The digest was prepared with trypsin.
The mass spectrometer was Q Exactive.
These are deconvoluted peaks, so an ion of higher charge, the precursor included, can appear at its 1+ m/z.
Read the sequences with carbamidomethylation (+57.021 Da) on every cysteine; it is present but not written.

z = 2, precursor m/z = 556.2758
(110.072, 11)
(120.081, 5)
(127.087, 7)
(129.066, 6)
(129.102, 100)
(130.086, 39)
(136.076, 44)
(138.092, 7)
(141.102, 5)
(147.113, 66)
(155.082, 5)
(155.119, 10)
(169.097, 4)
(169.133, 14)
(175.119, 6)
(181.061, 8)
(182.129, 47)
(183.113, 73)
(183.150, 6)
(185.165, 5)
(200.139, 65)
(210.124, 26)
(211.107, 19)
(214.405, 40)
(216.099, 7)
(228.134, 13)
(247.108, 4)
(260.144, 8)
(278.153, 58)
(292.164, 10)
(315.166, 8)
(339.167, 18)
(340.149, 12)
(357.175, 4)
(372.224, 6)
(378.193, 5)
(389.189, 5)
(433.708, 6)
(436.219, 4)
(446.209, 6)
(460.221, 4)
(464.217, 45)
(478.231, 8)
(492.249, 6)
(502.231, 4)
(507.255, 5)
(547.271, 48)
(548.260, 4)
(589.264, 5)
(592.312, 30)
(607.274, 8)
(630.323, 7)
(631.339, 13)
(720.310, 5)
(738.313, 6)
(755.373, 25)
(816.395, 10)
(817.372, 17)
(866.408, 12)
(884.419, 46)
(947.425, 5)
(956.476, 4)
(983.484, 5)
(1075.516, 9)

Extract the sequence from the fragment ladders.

Precursor (2+) at m/z 556.2758: neutral mass 1110.537 Da.

y ladder, read from the C-terminal end, beginning with water plus a proton (19.018):
y1 147.113: +128.095 = K
y2 278.153: +131.040 = M
y 464.217: +186.064 = a gap consistent with W, or A + D, or E + G
y 592.312: +128.095 = K
y 755.373: +163.061 = Y
y 884.419: +129.046 = E
y 983.484: +99.065 = V
Gap between the last y ion and the whole peptide (MH+): 128.06 = Q

The b ladder begins at 1.007 (a proton) and is read from the N-terminus:
b2 228.134: +227.127 = a gap consistent with A + R, or L/I + N, or Q + V
b3 357.175: +129.041 = E

These steps get as far as QVEYK[186.064]MK, leaving the gaps open.

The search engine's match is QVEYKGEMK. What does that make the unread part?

GE weighs 186.064, for the gap of 186.064.
Whole peptide: calculated 1110.538 Da, measured 1110.537.

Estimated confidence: 0.99
Peak labels: [(129.102, "y1-18"), (130.086, "y1-17"), (136.076, "imm(Y)"), (147.113, "y1"), (200.139, "a2"), (210.124, "b2-18"), (211.107, "b2-17"), (228.134, "b2"), (260.144, "y2-18"), (278.153, "y2"), (292.164, "internal-YK"), (315.166, "internal-KGE"), (339.167, "b3-18"), (340.149, "b3-17"), (357.175, "b3"), (378.193, "y6^2"), (389.189, "y3-18"), (433.708, "y7-18^2"), (446.209, "y4-18"), (464.217, "y4"), (478.231, "internal-EYKG"), (492.249, "y8^2"), (502.231, "b4-18"), (547.271, "precursor-18^2"), (592.312, "y5"), (630.323, "b5-18"), (755.373, "y6"), (816.395, "b7-18"), (817.372, "b7-17"), (866.408, "y7-18"), (884.419, "y7"), (947.425, "b8-18"), (983.484, "y8")]